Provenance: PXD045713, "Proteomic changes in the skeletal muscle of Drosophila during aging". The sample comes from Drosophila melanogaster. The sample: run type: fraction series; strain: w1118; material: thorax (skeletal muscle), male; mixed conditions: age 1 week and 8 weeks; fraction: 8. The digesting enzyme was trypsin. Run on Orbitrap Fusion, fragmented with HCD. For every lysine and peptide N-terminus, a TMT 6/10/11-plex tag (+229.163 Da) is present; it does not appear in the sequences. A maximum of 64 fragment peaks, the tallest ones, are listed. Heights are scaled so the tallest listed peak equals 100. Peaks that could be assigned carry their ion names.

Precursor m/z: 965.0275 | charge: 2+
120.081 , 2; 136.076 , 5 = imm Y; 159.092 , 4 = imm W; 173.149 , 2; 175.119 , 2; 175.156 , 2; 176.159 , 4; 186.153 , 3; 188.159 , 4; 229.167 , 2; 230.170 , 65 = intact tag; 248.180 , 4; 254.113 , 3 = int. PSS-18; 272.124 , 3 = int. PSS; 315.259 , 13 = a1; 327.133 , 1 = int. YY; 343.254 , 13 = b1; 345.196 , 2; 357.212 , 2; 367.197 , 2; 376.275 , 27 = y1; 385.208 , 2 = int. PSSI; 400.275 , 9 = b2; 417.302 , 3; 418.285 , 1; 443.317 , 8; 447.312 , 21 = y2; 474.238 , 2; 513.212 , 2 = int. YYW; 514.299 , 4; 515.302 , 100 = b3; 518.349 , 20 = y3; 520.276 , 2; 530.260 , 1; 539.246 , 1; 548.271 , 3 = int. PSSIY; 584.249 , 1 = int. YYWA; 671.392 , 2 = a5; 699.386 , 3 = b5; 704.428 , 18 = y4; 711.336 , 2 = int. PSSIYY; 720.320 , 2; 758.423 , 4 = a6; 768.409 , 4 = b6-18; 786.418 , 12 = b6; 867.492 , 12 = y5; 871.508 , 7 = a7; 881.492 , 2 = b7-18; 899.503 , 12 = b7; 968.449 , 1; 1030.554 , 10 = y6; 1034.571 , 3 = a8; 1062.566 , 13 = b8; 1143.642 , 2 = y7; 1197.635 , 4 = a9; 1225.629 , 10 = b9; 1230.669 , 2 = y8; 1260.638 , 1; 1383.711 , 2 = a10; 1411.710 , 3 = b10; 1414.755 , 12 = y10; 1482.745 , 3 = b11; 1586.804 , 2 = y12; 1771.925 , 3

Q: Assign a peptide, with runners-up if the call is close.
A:
* IGDPSSIYYWAAK (secure, 99%)

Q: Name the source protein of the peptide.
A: Probable deoxyhypusine synthase (CG8005, Q9VSF4), residues 209 to 221.

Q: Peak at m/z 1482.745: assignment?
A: Peak m/z 1482.745 -> b11: the first 11 residues (IGDPSSIYYWA), charge 1+.